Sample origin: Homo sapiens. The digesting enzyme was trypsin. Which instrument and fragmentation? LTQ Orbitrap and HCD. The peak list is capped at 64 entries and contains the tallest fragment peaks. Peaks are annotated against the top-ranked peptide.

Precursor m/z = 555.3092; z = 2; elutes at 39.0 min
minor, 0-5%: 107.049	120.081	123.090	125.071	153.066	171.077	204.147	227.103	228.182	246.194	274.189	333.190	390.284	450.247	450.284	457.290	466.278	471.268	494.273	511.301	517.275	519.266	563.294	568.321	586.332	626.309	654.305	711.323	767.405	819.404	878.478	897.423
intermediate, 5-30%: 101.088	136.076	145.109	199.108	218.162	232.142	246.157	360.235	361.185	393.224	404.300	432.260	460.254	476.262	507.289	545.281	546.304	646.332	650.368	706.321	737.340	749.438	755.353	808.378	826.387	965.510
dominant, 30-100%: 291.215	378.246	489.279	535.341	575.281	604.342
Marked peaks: 291.215: y1 +K[iTRAQ4plex], 404.300: y2 +L, 535.341: y3 +M, 650.368: y4 +D, 749.438: y5 +V, 878.478: y6 +E, 232.142: b1 +[iTRAQ4plex]-S, 361.185: b2 +E, 460.254: b3 +V, 575.281: b4 +D, 706.321: b5 +M, 819.404: b6 +L, 274.189: y1-17, 204.147: a1, 333.190: a2, 432.260: a3, 546.304: precursor-18(2+), 145.109: whole tag
Suggested sequence: [iTRAQ4plex]-SEVDMLK[iTRAQ4plex], probability 0.99
Modifications: an iTRAQ 4-plex tag on the N-terminus and an iTRAQ 4-plex tag on K7
Elemental formula: C42[13C]6H84N10[15N]2O15S
Theoretical neutral mass: 1108.6042 Da
Precursor error: -0.3 ppm
Explained intensity: 38%
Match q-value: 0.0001
Precursor neutral mass: 1108.604 Da